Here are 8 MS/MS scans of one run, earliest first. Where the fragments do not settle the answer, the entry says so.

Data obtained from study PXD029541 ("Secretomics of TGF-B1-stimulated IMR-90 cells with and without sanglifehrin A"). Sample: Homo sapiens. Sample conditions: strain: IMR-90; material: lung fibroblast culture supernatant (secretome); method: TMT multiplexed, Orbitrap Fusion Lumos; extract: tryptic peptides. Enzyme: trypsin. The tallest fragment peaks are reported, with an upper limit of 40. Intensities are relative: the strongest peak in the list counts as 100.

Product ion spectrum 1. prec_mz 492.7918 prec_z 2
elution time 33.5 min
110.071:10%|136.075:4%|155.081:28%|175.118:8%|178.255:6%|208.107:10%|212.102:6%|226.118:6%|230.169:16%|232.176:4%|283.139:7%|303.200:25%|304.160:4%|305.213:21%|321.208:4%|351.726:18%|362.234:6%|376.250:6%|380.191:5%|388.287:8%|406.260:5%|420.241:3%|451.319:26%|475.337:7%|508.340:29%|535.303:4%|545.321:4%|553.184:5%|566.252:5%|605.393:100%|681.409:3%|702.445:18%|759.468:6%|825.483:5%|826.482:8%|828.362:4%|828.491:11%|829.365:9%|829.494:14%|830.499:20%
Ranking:
#1 GPAGPPGK[TMTpro], very strong, 99%
Share of listed intensity explained: 60%
Bonds covered: 6 of 7
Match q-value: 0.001
From protein: Collagen alpha-2(I) chain (COL1A2, P08123)
Taxon: Homo sapiens
Measured neutral mass: 983.569 Da
Order not fixed by the main ion series: G1-P2
Interpreted peaks: 155.08 -> b2; 208.11 -> b3-H2O; 226.12 -> b3; 283.14 -> b4; 305.21 -> whole tag; 351.73 -> y4^2+; 380.19 -> b5; 451.32 -> y1; 508.34 -> y2; 605.39 -> y3; 702.45 -> y4; 759.47 -> y5; 830.50 -> y6

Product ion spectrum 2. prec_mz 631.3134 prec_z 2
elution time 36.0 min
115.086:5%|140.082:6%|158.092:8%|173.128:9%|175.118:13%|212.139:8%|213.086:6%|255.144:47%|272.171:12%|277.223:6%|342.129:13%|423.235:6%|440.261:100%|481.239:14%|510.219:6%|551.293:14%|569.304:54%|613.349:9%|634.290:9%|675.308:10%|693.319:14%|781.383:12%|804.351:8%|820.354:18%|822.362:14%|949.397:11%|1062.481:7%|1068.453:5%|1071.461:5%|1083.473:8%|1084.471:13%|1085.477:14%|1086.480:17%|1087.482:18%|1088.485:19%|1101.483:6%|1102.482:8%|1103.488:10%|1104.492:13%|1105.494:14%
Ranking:
#1 [TMTpro]-C[Carbamidomethyl]P[Oxidation]DEPAPR, weak, 45%
Measured neutral mass: 1260.612 Da
Interpreted peaks: 158.09 -> y1-NH3; 175.12 -> y1; 255.14 -> y2-NH3; 272.17 -> y2; 342.13 -> internal-DEP; 423.24 -> y4-NH3; 440.26 -> y4; 551.29 -> y5-H2O; 569.30 -> y5; 675.31 -> b3-H2O; 693.32 -> b3; 804.35 -> b4-H2O; 822.36 -> b4

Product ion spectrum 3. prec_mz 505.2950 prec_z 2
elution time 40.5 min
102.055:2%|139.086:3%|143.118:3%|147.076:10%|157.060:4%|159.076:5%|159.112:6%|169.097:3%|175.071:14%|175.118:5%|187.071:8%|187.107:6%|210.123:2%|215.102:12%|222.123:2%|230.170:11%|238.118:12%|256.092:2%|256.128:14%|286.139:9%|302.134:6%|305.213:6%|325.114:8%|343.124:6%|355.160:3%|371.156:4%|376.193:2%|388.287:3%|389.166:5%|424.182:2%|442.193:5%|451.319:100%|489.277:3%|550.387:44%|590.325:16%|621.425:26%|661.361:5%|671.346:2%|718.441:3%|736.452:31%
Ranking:
#1 SSVDAVK[TMTpro], very strong, 99%
Share of listed intensity explained: 78%
Bonds covered: 5 of 6
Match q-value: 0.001
From protein: Collagen alpha-1(VI) chain (COL6A1, P12109)
Taxon: Homo sapiens
Measured neutral mass: 1008.575 Da
Order not fixed by the main ion series: none
Interpreted peaks: 147.08 -> a2; 157.06 -> b2-H2O; 159.08 -> internal-DA-CO; 159.11 -> internal-SV-CO; 169.10 -> internal-SV-H2O; 175.07 -> b2; 187.07 -> internal-DA; 187.11 -> internal-SV; 215.10 -> internal-VD; 256.13 -> b3-H2O; 286.14 -> internal-VDA; 302.13 -> internal-SVD; 305.21 -> whole tag; 371.16 -> b4-H2O; 389.17 -> b4; 442.19 -> b5-H2O; 451.32 -> y1; 550.39 -> y2; 621.43 -> y3; 718.44 -> y4-H2O; 736.45 -> y4

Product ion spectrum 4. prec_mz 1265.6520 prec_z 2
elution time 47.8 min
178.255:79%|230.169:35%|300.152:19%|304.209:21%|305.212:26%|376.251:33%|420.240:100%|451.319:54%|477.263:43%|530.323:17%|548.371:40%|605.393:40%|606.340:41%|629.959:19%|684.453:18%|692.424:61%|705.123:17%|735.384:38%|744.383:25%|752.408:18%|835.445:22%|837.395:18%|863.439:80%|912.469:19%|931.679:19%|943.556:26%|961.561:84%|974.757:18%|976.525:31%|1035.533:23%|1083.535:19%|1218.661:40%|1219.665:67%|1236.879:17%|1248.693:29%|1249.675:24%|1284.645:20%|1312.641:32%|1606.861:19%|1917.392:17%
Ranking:
#1 [TMTpro]-DGPP[Oxidation]GPAGNTGAP[Oxidation]GSP[Oxidation]GVSGPK[TMTpro], moderate, 70%
Measured neutral mass: 2529.289 Da
Interpreted peaks: 305.21 -> whole tag; 420.24 -> b1; 451.32 -> y1; 477.26 -> b2; 548.37 -> y2; 605.39 -> y3; 692.42 -> y4; 744.38 -> b5; 912.47 -> b7; 943.56 -> y7-H2O; 961.56 -> y7; 1083.54 -> b9; 1218.66 -> y10; 1284.65 -> a12; 1312.64 -> b12

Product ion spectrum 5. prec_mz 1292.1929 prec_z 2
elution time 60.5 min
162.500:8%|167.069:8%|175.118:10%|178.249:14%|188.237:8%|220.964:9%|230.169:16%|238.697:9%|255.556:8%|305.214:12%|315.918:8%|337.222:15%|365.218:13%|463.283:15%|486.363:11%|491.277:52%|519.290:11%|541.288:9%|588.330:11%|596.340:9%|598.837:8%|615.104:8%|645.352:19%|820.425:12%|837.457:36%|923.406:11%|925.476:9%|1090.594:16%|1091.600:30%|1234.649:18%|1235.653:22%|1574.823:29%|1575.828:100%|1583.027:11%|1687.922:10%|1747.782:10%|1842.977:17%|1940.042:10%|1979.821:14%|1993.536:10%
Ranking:
#1 [TMTpro]-GEPGPPGLPGSVGSPGVP[Oxidation]GIGPPGAR, very weak, 20%
#2 [TMTpro]-GEPGPPGLPGSVGSPGVPGIGPP[Oxidation]GAR, very weak, 20%
Measured neutral mass: 2582.371 Da
Interpreted peaks for the leading candidate: 175.12 -> y1; 305.21 -> whole tag; 365.22 -> internal-PPGL; 463.28 -> a2; 491.28 -> b2; 519.29 -> internal-PGPPGL; 588.33 -> b3; 645.35 -> b4; 820.43 -> y9-NH3; 837.46 -> y9; 1090.59 -> y12; 1234.65 -> y14; 1235.65 -> y14 iso1; 1574.82 -> y18; 1687.92 -> y19

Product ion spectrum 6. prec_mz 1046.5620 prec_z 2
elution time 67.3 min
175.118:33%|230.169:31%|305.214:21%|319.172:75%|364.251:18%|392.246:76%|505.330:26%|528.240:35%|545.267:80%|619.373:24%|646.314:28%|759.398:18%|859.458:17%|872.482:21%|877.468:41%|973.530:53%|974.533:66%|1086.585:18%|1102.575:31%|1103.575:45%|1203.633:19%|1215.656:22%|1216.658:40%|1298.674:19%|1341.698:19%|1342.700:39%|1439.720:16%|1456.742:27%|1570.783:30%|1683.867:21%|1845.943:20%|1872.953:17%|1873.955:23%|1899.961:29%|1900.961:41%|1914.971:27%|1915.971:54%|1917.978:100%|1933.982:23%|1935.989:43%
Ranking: no reliable match
Measured neutral mass: 2091.109 Da

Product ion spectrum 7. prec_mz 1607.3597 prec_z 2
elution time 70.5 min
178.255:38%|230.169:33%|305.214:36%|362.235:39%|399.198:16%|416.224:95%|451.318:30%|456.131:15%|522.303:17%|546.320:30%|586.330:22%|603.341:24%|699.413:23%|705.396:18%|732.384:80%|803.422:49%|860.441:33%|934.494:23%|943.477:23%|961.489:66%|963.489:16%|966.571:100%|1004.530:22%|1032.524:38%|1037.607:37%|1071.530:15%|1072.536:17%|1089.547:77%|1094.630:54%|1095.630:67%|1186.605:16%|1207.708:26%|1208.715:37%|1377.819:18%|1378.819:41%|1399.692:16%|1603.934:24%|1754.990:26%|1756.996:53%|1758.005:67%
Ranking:
#1 [TMTpro]-GPSGEAGTAGPP[Oxidation]GTPGPQGLLGAPGILGLPGSR, weak, 60%
#2 [TMTpro]-GPSGEAGTAGPPGTP[Oxidation]GPQGLLGAPGILGLPGSR, very weak, 10%
Measured neutral mass: 3212.705 Da
Interpreted peaks for the leading candidate: 305.21 -> whole tag; 362.24 -> b1; 399.20 -> y4-NH3; 416.22 -> y4; 546.32 -> b3; 586.33 -> y6; 603.34 -> b4; 699.41 -> y7; 732.38 -> b5; 803.42 -> b6; 860.44 -> b7; 943.48 -> b8-H2O; 961.49 -> b8; 966.57 -> y10; 1004.53 -> a9; 1032.52 -> b9; 1037.61 -> y11; 1071.53 -> b10-H2O; 1072.54 -> b10-H2O iso1; 1089.55 -> b10; 1094.63 -> y12; 1095.63 -> y12 iso1; 1186.61 -> b11; 1207.71 -> y13; 1208.72 -> y13 iso1; 1377.82 -> y15; 1757.00 -> y19; 1758.01 -> y19 iso1

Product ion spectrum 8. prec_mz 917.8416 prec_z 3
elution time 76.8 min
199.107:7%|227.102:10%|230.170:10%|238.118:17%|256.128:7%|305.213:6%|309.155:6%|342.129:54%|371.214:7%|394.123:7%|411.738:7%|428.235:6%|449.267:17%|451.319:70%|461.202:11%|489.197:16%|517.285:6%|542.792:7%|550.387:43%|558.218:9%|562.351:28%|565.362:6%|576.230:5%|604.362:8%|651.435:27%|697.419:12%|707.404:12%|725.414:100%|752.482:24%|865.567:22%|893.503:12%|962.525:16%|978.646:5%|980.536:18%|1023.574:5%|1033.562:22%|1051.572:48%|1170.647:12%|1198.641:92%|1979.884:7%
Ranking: not identified
Measured neutral mass: 2750.503 Da